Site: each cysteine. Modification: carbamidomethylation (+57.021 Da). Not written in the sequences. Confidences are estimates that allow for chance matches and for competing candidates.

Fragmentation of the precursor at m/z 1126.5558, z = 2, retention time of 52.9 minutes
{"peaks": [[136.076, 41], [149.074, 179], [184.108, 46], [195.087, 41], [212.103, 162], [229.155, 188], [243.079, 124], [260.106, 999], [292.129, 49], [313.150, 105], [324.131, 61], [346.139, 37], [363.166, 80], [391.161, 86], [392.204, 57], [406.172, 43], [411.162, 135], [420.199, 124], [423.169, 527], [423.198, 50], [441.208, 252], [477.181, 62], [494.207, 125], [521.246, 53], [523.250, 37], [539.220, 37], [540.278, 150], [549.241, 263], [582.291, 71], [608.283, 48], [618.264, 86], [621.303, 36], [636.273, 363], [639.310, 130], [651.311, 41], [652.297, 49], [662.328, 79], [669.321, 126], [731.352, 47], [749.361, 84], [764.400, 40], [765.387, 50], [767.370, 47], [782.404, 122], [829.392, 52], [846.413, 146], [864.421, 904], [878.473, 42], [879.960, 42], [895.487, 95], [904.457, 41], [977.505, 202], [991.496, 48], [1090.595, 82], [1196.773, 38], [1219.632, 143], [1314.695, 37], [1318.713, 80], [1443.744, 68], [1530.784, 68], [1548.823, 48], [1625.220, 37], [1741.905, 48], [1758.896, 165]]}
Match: MQYAPNTQVEILPQGHESPI 0.99
PTMs: none; Chemical formula: C99H154N26O32S; Monoisotopic mass: 2251.0943 Da; Backbone bonds with an ion: 11 of 19; Species: Homo sapiens; Precursor neutral mass: 2251.097 Da
Assigned peaks: imm(Y) 136.076, int(PN-CO) 184.108, int(GH) 195.087, int(PN) 212.103, y2 229.155, b2-NH3 243.079, b2 260.106, int(QY) 292.129, int(PNT) 313.150, int(GHE) 324.131, int(QYA) 363.166, int(GHES) 411.162, int(PQGH) 420.199, b3 423.169, int(PNTQ) 441.208, b4-NH3 477.181, b4 494.207, int(PNTQV) 540.278, int(PQGHE) 549.241, y5 582.291, y6-H2O 621.303, int(PQGHES) 636.273, y6 639.310, int(PNTQVE) 669.321, y7-H2O 749.361, y7 767.370, y8-H2O 846.413, y8 864.421, y16(2+) 879.960, y9 977.505, y10 1090.595, y11 1219.632, y14-NH3 1530.784, y16 1758.896

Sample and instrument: In terms of species, the sample is from Homo sapiens. Conditions of this sample: clinical group: histologically normal; time: adult; material: monocytes; extract: basic reversed-phase peptide fractionation; method: basic reversed-phase fractionation, LTQ Orbitrap Elite; fraction: 10. Fragmentation = HCD.